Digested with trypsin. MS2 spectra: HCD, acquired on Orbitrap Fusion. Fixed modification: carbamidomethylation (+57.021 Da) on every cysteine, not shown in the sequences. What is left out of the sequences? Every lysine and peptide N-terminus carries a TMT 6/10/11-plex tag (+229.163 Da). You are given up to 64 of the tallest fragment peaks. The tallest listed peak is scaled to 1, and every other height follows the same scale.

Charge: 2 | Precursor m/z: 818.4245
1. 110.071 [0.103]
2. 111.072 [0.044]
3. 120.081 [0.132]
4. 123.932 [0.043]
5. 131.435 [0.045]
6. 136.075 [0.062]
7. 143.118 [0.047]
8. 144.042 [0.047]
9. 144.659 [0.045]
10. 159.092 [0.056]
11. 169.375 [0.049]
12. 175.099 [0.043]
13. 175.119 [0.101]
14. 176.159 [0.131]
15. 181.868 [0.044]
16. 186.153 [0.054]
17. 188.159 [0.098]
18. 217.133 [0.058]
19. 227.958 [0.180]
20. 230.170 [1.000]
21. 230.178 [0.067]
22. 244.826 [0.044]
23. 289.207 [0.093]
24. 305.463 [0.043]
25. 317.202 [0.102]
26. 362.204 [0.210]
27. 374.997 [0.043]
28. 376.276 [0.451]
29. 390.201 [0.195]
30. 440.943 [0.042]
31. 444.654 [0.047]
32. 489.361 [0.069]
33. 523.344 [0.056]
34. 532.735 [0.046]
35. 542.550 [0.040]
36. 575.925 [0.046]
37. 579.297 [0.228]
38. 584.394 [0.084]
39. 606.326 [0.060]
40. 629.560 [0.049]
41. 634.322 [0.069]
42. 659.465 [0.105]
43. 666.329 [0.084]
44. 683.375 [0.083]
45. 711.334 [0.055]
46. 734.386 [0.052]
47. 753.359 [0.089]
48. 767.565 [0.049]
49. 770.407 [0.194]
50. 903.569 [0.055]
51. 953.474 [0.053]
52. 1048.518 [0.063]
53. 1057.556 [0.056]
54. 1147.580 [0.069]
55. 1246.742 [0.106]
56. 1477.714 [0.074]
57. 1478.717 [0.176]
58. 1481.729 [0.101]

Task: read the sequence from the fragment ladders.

The precursor at m/z 818.4245, charge 2+, has a neutral mass of 1634.834 Da.

y ladder (C-terminus first), start = water + proton (19.018):
y1 376.276: +357.258 = K(+229.16)
y2 523.344: +147.068 = F
y3 683.375: +160.031 = C(+57.02)
y4 770.407: +87.032 = S
y(n) 1057.556: +287.149 = tentatively M + R, order unknown
Remainder from the last y ion to MH+: 578.29 = tentatively W + Y, after taking off the terminal +229.16, order unknown

The b series goes from the N-terminus, and its starting value is a proton (1.007):
b1 317.202: +316.195 = S with the terminal +229.16
b3 579.297: +262.095 = tentatively D + F, or M + M, order unknown
b4 666.329: +87.032 = S
b5 753.359: +87.030 = S
b7 953.474: +200.115 = tentatively L/I + S, or T + V, order unknown
Gap from the last b ion to MH+ - H2O: 664.36 = a gap, not read here

Between the cleavages of b 753.359 and y 770.407, by the precursor mass: 113.08 = L/I

Combined: S{262.095}SSLSCFK. These steps give only the mass of each gap. I and L are not distinguished.

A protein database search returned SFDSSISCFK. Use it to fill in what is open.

Gap 262.095 -> FD (262.095)
The whole peptide comes to 1634.838 Da, against 1634.834 measured.

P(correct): 0.99
Interpreted peaks: 230.170 tag ion, 376.276 y1, 579.297 b3, 770.407 y4, 120.081 immonium F, 317.202 b1, 289.207 a1, 753.359 b5, 666.329 b4, 683.375 y3, 1057.556 y7, 523.344 y2, 953.474 b7